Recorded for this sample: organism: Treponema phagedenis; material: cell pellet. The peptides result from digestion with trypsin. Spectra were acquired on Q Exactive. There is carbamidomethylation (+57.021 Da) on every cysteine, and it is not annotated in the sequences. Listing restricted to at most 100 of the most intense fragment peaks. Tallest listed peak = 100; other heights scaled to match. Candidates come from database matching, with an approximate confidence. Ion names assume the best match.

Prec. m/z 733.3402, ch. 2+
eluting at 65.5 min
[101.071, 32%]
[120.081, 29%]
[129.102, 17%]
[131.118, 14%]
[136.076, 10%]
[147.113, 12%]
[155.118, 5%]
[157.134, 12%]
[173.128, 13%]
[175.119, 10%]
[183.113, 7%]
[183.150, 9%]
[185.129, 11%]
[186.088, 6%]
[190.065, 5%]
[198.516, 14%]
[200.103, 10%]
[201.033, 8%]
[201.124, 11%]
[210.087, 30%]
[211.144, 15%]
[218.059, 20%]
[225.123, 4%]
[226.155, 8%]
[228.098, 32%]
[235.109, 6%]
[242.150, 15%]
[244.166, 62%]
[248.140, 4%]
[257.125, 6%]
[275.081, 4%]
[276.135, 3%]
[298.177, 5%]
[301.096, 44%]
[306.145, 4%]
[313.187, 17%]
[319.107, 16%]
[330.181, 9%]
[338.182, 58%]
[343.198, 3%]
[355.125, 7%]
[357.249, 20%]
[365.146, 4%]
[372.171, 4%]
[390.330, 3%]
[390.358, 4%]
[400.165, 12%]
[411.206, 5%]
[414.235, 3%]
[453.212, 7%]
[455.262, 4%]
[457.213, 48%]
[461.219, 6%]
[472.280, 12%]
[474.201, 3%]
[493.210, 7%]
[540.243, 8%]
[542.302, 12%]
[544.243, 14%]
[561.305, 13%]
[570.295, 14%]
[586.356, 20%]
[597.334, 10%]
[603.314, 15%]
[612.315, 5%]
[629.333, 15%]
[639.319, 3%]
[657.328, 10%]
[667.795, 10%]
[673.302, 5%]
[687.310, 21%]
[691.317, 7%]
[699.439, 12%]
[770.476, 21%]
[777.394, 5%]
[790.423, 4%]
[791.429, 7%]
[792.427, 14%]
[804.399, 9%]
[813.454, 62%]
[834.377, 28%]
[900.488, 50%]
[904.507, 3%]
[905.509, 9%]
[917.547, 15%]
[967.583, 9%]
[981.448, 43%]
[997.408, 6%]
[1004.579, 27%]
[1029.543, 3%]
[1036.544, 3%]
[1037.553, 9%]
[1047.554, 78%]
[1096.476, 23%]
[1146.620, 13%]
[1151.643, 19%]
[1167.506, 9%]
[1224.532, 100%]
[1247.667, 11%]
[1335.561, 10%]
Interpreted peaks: 175.12 [y1]; 338.18 [y2]; 453.21 [y3]; 540.24 [y4]; 687.31 [y5]; 834.38 [y6]; 981.45 [y7]; 1096.48 [y8]; 1167.51 [y9]; 1224.53 [y10]; 242.15 [b2]; 1335.56 [y11-17]; 667.80 [y11-18(2+)]; 225.12 [b2-17]; 257.13 [QGA internal]; 101.07 [imm Q]; 120.08 [imm F]; 136.08 [imm Y]
First choice: IQGADFFFSDYR (confidence 99%)
Intensity explained: 27% | Backbone bonds with an ion: 10 of 11 | Residues the ladder does not order: I1-Q2
Likely co-fragmented peptide: LAQFSFAIGTALPK, 2+, precursor 732.42. Ions: 147.11 [y1]; 185.13 [b2]; 244.17 [y2]; 313.19 [b3]; 357.25 [y3]; 586.36 [y6]; 699.44 [y7]; 770.48 [y8]; 917.55 [y9]; 1004.58 [y10]; 1036.54 [b10]; 1151.64 [y11]